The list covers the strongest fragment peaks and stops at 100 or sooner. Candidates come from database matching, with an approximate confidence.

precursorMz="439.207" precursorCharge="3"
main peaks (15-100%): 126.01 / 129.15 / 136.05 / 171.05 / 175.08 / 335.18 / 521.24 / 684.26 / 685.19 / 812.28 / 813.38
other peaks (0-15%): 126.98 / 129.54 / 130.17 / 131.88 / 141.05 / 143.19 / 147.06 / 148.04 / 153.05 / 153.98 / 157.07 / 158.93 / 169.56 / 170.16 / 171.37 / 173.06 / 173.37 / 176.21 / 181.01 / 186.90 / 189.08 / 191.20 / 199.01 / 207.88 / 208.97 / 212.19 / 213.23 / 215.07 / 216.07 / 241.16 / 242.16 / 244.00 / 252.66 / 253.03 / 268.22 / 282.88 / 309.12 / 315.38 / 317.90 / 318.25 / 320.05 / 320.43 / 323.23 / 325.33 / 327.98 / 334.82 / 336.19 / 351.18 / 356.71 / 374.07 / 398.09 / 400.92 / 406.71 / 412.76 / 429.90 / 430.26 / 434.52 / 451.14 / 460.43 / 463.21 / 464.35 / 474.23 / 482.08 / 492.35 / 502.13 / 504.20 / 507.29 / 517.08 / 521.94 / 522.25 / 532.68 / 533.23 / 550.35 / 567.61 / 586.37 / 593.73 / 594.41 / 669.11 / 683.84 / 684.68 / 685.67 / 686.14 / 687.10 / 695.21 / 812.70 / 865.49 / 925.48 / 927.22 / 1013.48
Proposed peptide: ESSSLKYWC(+57.02)R (0.99)
Explained intensity: 31%
Organism: Mus musculus
Identified fragments: 136.05 Y immonium | 175.08 y1 | 189.08 a2 | 253.03 b5^2 | 335.18 y2 | 406.71 y5^2 | 463.21 y6^2 | 521.24 y3 | 550.35 y8^2 | 684.26 y4 | 812.28 y5 | 925.48 y6

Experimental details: Biological source: Mus musculus. Proteolytic enzyme: trypsin. Expect fragment mass errors of up to 0.5 m/z.